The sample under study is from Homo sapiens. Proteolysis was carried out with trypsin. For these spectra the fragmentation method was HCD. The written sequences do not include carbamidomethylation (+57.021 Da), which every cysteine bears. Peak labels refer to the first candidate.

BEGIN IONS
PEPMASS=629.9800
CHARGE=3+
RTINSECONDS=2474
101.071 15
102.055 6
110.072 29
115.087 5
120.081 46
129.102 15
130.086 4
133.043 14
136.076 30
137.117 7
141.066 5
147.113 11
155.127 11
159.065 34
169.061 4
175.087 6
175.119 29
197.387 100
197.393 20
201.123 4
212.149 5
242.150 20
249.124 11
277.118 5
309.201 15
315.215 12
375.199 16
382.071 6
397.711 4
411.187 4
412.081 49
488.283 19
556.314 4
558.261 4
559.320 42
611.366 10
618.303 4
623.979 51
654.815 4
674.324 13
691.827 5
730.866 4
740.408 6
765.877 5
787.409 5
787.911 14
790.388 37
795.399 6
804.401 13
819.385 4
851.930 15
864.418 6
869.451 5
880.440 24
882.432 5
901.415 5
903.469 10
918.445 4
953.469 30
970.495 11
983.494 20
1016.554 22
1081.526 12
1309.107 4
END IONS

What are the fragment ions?
175.119: y1+, 375.199: y3+, 488.283: y4+, 559.320: y5+, 790.388: y7+, 918.445: y8+, 674.324: y12++, 730.866: y13++, 787.409: y14++, 851.930: y15++, 880.440: y16++, 970.495: b9+, 901.415: y8-NH3+, 169.061: b2-NH3+, 411.187: b4-NH3+, 795.399: b7-NH3+, 397.711: b7-H2O++, 882.432: b8-NH3+, 953.469: b9-NH3+, 1081.526: b10-NH3+, 691.827: b13-H2O++, 101.071: a1+, 623.979: prec-H2O+++, 102.055: immonium E, 133.043: immonium C(cam)

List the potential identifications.
QGELIRDSAQCAAIAER
Certainty: very likely
Alternatives: none found

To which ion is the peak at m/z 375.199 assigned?
Assignment for m/z 375.199: y3+, i.e. the last 3 residues (AER), charge 1+.

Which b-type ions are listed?
b9.